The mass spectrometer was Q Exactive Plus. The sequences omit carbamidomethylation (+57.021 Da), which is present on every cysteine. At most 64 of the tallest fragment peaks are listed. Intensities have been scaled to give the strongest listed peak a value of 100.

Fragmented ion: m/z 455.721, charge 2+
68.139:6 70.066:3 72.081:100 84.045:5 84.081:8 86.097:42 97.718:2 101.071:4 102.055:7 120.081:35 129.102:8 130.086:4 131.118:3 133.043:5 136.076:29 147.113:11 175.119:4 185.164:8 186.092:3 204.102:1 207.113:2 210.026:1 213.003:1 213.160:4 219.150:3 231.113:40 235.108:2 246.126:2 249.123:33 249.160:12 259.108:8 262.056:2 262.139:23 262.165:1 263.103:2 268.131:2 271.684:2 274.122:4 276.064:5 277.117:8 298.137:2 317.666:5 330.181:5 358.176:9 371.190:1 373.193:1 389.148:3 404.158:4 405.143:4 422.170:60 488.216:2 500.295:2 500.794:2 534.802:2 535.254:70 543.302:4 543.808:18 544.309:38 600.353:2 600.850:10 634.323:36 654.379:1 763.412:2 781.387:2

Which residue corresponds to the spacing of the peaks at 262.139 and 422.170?
Gap of 160.031 observed, consistent with residue mass 160.031 for cysteine (C) with carbamidomethylation.

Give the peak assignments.
147.113 y1 | 262.139 y2 | 422.170 y3 | 535.254 y4 | 268.131 y4^2+ | 634.323 y5 | 317.666 y5^2+ | 781.387 y6 | 277.117 b2 | 129.102 y1-H2O | 130.086 y1-NH3 | 404.158 y3-H2O | 405.143 y3-NH3 | 259.108 b2-H2O | 358.176 b3-H2O | 102.055 a1 | 249.123 a2 | 185.164 int(VL-CO) | 213.160 int(VL) | 246.126 int(LC-CO) | 274.122 int(LC) | 276.064 int(CD) | 373.193 int(VLC) | 389.148 int(LCD) | 488.216 int(VLCD) | 72.081 imm. V | 84.045 imm. E-H2O | 84.081 imm. K-NH3 | 86.097 imm. L/I | 120.081 imm. F | 133.043 imm. C(cam)

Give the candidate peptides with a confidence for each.
  EFVLCDK 0.99

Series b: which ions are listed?
b2.

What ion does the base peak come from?
The identity of the m/z 72.081 peak is imm. V: the immonium ion of valine.

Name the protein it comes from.
SWI/SNF-related matrix-associated actin-dependent regulator of chromatin subfamily D member 1 (Smarcd1, Q61466), residues 335 to 341.

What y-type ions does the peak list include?
y1, y2, y3, y4, y5 and y6.